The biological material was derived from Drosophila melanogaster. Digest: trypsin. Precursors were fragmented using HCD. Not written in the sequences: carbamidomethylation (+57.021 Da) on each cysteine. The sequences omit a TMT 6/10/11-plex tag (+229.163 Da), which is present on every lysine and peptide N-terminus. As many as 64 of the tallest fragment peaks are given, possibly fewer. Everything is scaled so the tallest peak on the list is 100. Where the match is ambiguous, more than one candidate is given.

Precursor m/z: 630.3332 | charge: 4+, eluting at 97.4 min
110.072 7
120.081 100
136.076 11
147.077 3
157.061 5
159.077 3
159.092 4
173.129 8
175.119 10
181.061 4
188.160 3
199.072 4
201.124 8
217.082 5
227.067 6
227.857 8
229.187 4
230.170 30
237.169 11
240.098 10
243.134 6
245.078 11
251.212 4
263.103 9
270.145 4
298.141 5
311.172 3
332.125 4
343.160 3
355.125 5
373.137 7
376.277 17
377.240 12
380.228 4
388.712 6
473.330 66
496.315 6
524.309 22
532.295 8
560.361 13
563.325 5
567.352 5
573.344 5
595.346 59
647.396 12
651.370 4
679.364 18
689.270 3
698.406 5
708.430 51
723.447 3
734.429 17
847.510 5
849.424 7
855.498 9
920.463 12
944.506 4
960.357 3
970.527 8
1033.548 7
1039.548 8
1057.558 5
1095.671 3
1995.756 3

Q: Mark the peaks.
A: 376.277 y1, 473.330 y2, 237.169 y2^2, 560.361 y3, 647.396 y4, 734.429 y5, 847.510 y6, 377.240 b1, 524.309 b2, 595.346 b3, 708.430 b4, 855.498 b5, 970.527 b6, 1057.558 b7, 1039.548 b7-18, 496.315 a2, 567.352 a3, 173.129 SL-28 internal, 201.124 SL internal, 217.082 ED-28 internal, 227.067 ED-18 internal, 243.134 LE internal, 245.078 ED internal, 263.103 FD internal, 355.125 DEQ-18 internal, 373.137 DEQ internal, 120.081 Imm-F, 230.170 cleaved tag

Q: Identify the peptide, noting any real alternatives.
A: FFALFDSLEDEQISSSPK
Est. probability: 99%

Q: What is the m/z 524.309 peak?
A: Identity of m/z 524.309: b2 - the first 2 residues (FF), charge 1+.

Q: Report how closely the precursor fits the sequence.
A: Referenced to the computed m/z of 630.3334, the error is -0.3 ppm.